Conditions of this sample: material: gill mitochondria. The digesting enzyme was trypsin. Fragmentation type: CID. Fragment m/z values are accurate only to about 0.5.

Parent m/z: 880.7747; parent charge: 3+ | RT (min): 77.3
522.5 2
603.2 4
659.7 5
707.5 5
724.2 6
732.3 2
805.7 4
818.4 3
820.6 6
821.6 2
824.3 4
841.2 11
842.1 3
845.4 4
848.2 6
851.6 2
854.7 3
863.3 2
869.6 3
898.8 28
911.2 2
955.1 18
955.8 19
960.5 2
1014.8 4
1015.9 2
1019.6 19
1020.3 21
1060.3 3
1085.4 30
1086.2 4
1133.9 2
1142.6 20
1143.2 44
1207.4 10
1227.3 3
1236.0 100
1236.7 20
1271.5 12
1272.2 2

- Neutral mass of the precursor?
  2639.302 Da = 3 × (m/z − 1.00728).

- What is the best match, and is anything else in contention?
  #1 VAGEDMEIDAYELRDILNAVFTR, firm, 99%

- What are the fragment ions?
  522.5 [y4], 659.7 [y11^2], 707.5 [y6], 732.3 [b7], 805.7 [y13^2], 820.6 [y7], 821.6 [y7+i], 841.2 [y14^2], 845.4 [b8], 898.8 [y15^2], 911.2 [b16^2], 955.1 [y16^2], 960.5 [b9], 1019.6 [y17^2], 1060.3 [b19^2], 1085.4 [y18^2], 1142.6 [y19^2], 1207.4 [y20^2], 1236.0 [y21^2], 1271.5 [y22^2]

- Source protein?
  Calpain-A (CGI_10026186, K1Q056), residues 857 to 879.